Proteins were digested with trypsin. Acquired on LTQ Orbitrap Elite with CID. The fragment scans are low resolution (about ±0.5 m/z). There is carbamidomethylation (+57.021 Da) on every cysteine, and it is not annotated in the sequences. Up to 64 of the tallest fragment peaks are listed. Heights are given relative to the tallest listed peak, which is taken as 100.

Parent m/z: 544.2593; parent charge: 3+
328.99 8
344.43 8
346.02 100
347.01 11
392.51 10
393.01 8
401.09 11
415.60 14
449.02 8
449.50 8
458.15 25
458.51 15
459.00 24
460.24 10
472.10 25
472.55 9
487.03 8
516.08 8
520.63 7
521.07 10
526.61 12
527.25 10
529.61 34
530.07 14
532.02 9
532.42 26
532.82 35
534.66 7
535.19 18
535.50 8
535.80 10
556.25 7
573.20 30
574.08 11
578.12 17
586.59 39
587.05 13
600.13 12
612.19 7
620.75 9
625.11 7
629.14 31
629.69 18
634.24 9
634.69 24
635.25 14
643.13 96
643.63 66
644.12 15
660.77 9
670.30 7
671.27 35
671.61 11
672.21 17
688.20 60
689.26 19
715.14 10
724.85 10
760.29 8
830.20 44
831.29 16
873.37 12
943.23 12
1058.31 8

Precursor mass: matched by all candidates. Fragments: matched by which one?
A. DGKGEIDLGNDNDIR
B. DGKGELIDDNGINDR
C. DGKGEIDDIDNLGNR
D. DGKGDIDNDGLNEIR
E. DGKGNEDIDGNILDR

Candidate C, DGKGEIDDIDNLGNR. b and y ion matches: 7 for A, 11 for B, 20 for C, 3 for D and 7 for E.

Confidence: almost certain
Peak identities: 328.99: y_3-NH3; 346.02: y_3; 401.09: y_7(2+); 415.60: b_8(2+); 449.50: y_8-H2O(2+); 458.51: y_8(2+); 472.10: b_9(2+); 487.03: b_5 or y_13(3+); 516.08: y_9(2+); 520.63: b_10-H2O(2+); 529.61: b_10(2+); 556.25: y_5-NH3; 573.20: y_5; 574.08: y_5 isotope; 586.59: b_11(2+); 600.13: b_6; 634.24: b_12-H2O(2+); 643.13: b_12(2+); 670.30: y_6-H2O; 671.61: b_13(2+); 688.20: y_6; 689.26: y_6 isotope; 715.14: b_7; 830.20: b_8; 831.29: b_8 isotope; 943.23: b_9; 1058.31: b_10